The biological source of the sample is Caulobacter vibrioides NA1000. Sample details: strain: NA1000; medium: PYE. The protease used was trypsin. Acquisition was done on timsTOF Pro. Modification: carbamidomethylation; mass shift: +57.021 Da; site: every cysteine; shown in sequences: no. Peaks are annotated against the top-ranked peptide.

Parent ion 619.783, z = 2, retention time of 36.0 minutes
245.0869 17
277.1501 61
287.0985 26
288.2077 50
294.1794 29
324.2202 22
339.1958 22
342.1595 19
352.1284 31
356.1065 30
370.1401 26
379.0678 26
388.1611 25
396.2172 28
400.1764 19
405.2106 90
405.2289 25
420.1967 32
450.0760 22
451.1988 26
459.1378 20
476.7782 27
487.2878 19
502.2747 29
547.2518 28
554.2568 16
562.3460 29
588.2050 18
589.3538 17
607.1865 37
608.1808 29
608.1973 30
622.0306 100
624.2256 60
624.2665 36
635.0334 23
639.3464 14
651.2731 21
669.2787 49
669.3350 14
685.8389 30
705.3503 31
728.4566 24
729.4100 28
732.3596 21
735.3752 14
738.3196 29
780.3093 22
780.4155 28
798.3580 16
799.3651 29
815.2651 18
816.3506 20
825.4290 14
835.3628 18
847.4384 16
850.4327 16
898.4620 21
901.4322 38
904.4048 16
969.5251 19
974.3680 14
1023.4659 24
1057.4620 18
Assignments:
* 624.2256 = y6
* 277.1501 = b2 +IY
* 405.2106 = b3 +Q
* 502.2747 = b4 +P
* 901.4322 = b8
* 607.1865 = y6-NH3
* 816.3506 = y8-H2O
Proposed peptides:
#1 IYQPIGDNGDF | firm, 98%
Modifications: none; Matched intensity: 19%; Protein: TonB-dependent receptor (CCNA_00210, A0A0H3C4Q2); Location: 233-243; Taxon: Caulobacter vibrioides; Cleavage: one end was not made by the enzyme